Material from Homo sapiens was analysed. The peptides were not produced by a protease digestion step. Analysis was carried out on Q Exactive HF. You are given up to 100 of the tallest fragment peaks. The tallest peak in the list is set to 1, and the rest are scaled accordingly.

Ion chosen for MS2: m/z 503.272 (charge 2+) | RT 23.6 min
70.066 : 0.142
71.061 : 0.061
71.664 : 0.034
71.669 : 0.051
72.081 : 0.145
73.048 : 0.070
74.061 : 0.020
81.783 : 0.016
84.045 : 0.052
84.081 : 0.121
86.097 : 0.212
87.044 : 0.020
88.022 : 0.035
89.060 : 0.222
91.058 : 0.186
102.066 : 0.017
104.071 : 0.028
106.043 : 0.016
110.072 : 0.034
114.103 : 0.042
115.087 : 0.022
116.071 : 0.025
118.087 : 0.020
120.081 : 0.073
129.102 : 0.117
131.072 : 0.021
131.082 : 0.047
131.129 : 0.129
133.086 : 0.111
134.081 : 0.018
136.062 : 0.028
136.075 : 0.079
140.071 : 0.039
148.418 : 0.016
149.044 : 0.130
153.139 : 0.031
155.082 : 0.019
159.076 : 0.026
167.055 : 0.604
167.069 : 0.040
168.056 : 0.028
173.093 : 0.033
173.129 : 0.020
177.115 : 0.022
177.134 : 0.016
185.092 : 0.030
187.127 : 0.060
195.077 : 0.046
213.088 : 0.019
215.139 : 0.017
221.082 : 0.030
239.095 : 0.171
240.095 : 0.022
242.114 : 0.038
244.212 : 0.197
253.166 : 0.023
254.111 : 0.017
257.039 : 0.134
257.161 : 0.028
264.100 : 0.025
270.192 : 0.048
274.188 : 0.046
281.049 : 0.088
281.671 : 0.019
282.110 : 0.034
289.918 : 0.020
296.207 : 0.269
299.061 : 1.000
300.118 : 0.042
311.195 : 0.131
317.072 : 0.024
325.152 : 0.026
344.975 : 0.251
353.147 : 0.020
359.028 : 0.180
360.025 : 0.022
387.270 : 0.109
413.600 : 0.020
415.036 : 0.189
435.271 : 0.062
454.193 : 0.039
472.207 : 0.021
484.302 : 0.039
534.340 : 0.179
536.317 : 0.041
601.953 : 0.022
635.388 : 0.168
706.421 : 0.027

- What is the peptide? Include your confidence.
  [Gln->pyro-Glu]-QTSATFLRV, very high

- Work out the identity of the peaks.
  imm L/I 86.097; y4 534.340; y5 635.388; imm V 72.081; y3 387.270; imm F 120.081; a1 84.045; b2-H2O 195.077; y2 274.188; b3 300.118; b5-H2O 454.193; b3-H2O 282.110; a2 185.092; y2-NH3 257.161; y6 706.421; b5 472.207; y1 118.087; b4-H2O 353.147; imm T 74.061; b2 213.088

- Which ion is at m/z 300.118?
  The signal at m/z 300.118 corresponds to b3, namely the first 3 residues (QTS), charge 1+.

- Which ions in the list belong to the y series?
  y1, y2, y3, y4, y5 and y6.

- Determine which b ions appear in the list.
  b2, b3 and b5.

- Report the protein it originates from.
  26S proteasome regulatory subunit 4 (PSMC1, P62191), residues 242 to 250.